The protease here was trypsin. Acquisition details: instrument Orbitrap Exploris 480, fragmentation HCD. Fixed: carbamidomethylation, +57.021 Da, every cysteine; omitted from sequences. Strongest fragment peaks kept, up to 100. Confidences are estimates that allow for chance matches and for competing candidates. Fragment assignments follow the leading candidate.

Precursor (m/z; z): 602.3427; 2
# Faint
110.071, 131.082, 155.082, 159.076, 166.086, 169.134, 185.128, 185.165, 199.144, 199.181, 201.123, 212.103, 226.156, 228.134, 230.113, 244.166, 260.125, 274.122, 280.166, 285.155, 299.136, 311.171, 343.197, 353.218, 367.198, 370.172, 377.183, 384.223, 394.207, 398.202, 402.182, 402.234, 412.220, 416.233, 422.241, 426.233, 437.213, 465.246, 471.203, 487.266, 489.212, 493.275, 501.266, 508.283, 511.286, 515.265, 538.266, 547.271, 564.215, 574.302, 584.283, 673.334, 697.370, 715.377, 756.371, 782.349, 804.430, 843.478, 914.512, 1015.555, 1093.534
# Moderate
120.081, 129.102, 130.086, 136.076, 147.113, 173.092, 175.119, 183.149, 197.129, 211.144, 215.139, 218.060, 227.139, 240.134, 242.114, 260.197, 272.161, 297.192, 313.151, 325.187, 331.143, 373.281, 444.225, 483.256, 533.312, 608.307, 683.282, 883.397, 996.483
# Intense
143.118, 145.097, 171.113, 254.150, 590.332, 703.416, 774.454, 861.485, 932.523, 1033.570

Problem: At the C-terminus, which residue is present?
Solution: Lysine, K.

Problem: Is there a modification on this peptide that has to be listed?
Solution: No, there is none to report.

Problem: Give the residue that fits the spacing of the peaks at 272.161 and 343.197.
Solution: Spacing 71.036 -> alanine (A), residue mass 71.037.

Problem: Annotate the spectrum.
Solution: 147.113 y1 +K | 260.197 y2 +L | 373.281 y3 +L | 533.312 y4 +C | 590.332 y5 +G | 703.416 y6 +L | 774.454 y7 +A | 861.485 y8 +S | 932.523 y9 +A | 1033.570 y10 +T | 171.113 b2 +GI | 272.161 b3 +T | 343.197 b4 +A | 501.266 b6 +SA | 129.102 y1-H2O | 130.086 y1-NH3 | 843.478 y8-H2O | 422.241 y8-H2O 2+ | 914.512 y9-H2O | 1015.555 y10-H2O | 508.283 y10-H2O 2+ | 254.150 b3-H2O | 325.187 b4-H2O | 412.220 b5-H2O | 483.256 b6-H2O | 143.118 a2 | 244.166 a3 | 131.082 int(AS-CO) | 145.097 int(TA-CO) | 155.082 int(TA-H2O) | 159.076 int(AS) | 173.092 int(TA) | 185.128 int(AL) | 197.129 int(IT-H2O) | 212.103 int(ASA-H2O) | 215.139 int(IT) | 218.060 int(GC) | 230.113 int(ASA) | 242.114 int(TAS-H2O) | 260.125 int(TAS) | 274.122 int(CL) | 331.143 int(LGC) | 402.182 int(ALGC) | 444.225 int(LGCL)

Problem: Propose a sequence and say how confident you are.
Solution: GITASALGCLLK (very high)

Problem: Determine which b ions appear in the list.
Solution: b2, b3, b4 and b6.